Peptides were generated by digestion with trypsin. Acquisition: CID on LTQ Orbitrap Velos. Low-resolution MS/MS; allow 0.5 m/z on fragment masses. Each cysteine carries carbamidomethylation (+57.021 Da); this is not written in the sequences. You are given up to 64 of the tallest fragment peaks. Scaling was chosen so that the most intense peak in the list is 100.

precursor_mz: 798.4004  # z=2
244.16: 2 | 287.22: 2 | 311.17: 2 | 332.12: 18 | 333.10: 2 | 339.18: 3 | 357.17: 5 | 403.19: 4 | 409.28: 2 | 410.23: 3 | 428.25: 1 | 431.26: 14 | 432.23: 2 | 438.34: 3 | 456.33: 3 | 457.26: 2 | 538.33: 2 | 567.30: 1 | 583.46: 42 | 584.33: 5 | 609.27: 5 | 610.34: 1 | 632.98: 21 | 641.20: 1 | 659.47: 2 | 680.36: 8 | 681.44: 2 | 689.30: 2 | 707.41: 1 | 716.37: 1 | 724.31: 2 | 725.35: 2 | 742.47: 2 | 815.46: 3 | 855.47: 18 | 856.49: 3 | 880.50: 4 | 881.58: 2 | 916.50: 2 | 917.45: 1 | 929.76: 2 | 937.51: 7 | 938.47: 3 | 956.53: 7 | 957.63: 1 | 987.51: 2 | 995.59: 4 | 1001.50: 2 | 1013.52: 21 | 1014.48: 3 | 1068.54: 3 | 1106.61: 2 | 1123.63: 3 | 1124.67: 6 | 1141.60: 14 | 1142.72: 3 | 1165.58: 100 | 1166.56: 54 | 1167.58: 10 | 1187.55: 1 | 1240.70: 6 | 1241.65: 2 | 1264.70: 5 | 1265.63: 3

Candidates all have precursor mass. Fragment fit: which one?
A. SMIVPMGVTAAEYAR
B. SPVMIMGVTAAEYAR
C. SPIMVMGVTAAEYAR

Candidate A: SMIVPMGVTAAEYAR. Matched ions (b and y): 20 for A, 13 for B and 15 for C.

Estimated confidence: 99%
What each peak is:
332.12: b3
403.19: a4
409.28: y3
431.26: b4
432.23: b4 iso1
538.33: y4
583.46: y11++
609.27: y5
610.34: y5 iso1
632.98: y12++
680.36: y6
681.44: y6 iso1
689.30: y13++
716.37: b7
815.46: b8
880.50: y8
881.58: y8 iso1
916.50: b9
917.45: b9 iso1
937.51: y9
938.47: y9 iso1
987.51: b10
1068.54: y10
1165.58: y11
1166.56: y11 iso1
1264.70: y12
1265.63: y12 iso1